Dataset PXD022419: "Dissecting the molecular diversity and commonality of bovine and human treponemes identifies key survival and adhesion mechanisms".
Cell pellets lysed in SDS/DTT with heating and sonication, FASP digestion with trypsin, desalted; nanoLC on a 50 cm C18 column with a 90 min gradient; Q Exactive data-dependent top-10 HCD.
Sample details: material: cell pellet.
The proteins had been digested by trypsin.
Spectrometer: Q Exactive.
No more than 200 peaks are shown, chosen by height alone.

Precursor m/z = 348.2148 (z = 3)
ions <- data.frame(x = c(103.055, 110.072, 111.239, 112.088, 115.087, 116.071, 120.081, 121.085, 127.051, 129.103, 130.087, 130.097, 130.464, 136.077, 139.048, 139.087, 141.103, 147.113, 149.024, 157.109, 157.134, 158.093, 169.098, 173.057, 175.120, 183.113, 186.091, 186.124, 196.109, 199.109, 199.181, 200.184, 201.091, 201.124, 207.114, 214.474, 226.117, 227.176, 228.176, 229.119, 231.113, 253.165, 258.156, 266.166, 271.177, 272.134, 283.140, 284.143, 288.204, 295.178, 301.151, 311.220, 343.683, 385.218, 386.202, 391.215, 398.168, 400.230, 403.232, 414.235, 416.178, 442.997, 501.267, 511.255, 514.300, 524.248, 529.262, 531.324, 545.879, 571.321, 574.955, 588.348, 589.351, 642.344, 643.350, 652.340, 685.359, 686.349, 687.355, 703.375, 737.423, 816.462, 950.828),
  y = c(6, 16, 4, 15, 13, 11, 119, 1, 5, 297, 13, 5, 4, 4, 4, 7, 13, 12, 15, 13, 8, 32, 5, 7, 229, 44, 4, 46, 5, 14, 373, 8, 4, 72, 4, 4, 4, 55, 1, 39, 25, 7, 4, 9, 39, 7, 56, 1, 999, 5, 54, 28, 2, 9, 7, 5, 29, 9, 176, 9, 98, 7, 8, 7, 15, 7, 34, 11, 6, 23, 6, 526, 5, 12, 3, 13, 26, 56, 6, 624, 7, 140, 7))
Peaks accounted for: y1 +R 175.12, y2 +I 288.20, y3 +D 403.23, y4 +K 531.32, y4^2 266.17, y5 +G 588.35, y6 +D 703.38, y7 +L 816.46, b2 +IL 227.18, y1-H2O 157.11, y1-NH3 158.09, y2-NH3 271.18, y3-H2O 385.22, y3-NH3 386.20, y4-NH3 514.30, y5-NH3 571.32, y6-H2O 685.36, y6-NH3 686.35, b7-H2O 737.42, a2 199.18, internal-DG 173.06, internal-GK 186.12, internal-LD-CO 201.12, internal-LD 229.12, internal-DGK 301.15, internal-LDGK 414.24, internal-DGKD 416.18, imm. R-NH3 112.09, a2 M+1 200.18, y5 M+1 589.35, y6-NH3 M+1 687.36
Peptide call: ILLDGKDIR
Chance of being right: 99%
Mods: none
Molecular formula: C46H83N13O14
Monoisotopic mass: 1041.6182 Da
Mass error: +4.1 ppm
Matched intensity: 80%
Bond coverage: 7 of 8
Neutral mass: 1041.623 Da